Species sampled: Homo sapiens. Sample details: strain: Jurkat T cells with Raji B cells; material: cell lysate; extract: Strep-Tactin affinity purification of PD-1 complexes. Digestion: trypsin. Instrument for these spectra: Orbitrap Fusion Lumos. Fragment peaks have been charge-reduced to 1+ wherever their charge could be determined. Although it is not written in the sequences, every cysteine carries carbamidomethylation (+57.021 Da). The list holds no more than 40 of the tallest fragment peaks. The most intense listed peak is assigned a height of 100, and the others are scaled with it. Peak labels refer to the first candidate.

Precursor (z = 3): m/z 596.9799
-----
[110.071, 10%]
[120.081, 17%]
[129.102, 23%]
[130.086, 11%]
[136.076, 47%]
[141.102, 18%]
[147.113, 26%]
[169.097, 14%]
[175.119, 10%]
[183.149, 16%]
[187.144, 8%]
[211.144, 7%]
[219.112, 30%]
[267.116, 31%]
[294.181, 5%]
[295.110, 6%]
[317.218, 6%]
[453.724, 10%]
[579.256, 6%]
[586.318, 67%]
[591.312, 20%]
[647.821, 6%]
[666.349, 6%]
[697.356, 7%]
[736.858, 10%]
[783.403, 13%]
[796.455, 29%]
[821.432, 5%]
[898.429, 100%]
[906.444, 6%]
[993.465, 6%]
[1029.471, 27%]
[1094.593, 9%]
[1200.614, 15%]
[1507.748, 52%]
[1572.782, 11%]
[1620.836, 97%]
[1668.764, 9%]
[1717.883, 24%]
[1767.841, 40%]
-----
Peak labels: no assignments
First choice: unassigned
Neutral mass: 1787.918 Da